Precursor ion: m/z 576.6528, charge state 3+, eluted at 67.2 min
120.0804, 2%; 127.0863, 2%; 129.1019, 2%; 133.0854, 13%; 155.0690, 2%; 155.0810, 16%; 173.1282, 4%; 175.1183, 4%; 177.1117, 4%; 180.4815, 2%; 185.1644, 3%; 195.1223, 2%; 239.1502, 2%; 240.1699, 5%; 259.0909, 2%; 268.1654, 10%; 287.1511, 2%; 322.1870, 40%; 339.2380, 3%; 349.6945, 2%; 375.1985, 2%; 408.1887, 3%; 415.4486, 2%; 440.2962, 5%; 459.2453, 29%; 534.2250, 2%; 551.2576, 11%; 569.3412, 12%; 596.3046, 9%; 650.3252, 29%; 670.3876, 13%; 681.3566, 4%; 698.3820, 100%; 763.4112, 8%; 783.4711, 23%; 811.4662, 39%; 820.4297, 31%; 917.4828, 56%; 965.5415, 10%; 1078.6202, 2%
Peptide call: RLGIEEIPGIVNDFR
Estimated confidence: 99%
PTMs: none
Error: -0.0 ppm
Cleavages seen: 10 of 14
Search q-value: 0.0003
Residues whose order the peaks leave open: R1-I4, N12-D13
Fragment assignments: 120.08 -> F immonium, 127.09 -> b2-NH3++, 155.08 -> PG internal, 175.12 -> y1, 259.09 -> EE internal, 268.17 -> IPG internal, 322.19 -> y2, 349.69 -> b6++, 440.30 -> b4, 459.25 -> y8++, 534.23 -> y4-NH3, 551.26 -> y4, 569.34 -> b5, 596.30 -> PGIVND internal, 650.33 -> y5, 670.39 -> a6, 681.36 -> b6-NH3, 698.38 -> b6, 763.41 -> y6, 783.47 -> a7, 811.47 -> b7, 820.43 -> y7, 917.48 -> y8, 965.54 -> b9, 1078.62 -> b10

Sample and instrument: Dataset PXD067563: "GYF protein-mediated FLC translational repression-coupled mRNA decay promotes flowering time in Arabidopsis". In terms of species, the sample is from Arabidopsis thaliana. Experimental condition: material: seedlings; time: 1 week old; genotype: gyf-1 complemented with pGYF1-GYF1-GFP; treatment: GFP-Trap pull-down; extract: GFP-Trap immunoprecipitate, on-bead digest. Peptides were generated by digestion with trypsin. Recorded with HCD fragmentation (instrument: Orbitrap Eclipse).